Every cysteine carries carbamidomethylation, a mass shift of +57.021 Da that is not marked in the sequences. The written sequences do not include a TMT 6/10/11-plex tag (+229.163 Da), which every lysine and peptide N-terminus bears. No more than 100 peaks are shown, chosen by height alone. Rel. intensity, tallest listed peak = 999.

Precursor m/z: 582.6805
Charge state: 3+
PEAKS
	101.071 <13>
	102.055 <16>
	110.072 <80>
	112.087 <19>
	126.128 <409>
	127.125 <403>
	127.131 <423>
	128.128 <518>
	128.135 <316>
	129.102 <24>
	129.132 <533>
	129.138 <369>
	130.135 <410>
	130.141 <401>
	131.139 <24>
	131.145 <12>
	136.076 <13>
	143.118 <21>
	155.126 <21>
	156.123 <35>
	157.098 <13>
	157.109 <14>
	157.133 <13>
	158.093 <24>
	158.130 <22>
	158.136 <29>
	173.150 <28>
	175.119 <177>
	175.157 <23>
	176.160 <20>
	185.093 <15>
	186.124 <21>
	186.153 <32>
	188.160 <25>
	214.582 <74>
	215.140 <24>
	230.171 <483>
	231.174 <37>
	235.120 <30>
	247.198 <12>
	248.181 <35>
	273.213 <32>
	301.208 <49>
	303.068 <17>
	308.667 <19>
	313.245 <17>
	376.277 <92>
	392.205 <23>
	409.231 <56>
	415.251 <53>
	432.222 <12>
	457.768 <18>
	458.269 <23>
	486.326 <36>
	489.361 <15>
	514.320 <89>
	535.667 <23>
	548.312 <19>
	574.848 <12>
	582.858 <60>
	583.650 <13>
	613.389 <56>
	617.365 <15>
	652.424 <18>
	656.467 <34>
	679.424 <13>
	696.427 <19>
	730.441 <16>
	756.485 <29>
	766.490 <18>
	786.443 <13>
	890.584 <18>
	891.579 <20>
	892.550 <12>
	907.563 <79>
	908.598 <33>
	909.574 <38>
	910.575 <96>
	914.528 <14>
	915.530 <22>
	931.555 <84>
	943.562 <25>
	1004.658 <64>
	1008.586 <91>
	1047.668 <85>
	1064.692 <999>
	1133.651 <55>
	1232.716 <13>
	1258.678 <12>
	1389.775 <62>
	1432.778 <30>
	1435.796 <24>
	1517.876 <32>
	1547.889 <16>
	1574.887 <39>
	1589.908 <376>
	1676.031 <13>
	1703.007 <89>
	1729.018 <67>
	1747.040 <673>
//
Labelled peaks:
376.28	y1 +K
931.56	y6
1133.65	y8 +TT
1232.72	y9 +V
301.21	b1 +A
415.25	b2 +N
514.32	b3 +V
613.39	b4 +V
730.44	y4-NH3
914.53	y6-NH3
457.77	y6-NH3^2+
696.43	b5-H2O
273.21	a1
486.33	a3
112.09	immonium R-NH3
230.17	intact tag
126.13	reporter
127.13	reporter
127.13	reporter
128.13	reporter
128.14	reporter
129.13	reporter
129.14	reporter
130.14	reporter
130.14	reporter
131.14	reporter
131.15	reporter
231.17	intact tag 13C
Best match: ANVVTTPSTNRK, probability 0.90
Modifications: only the fixed ones
Elemental formula: C69[13C]8H134N20[15N]2O23
Intensity explained: 54%
Backbone bonds with an ion: 6 of 11
Organism: Homo sapiens
Residues whose order the peaks leave open: P7-R11

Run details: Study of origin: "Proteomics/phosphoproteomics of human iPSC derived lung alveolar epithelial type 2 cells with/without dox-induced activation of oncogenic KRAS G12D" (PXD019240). Species sampled: Homo sapiens. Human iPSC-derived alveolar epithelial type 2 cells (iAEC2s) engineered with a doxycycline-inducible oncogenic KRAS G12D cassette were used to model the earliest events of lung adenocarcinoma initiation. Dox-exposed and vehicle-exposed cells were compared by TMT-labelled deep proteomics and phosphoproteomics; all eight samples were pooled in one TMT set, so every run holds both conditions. Peptides were generated by digestion with trypsin. Acquired on Q Exactive HF-X. Processing: isotope clusters collapsed and converted to charge 1; other peaks left as measured.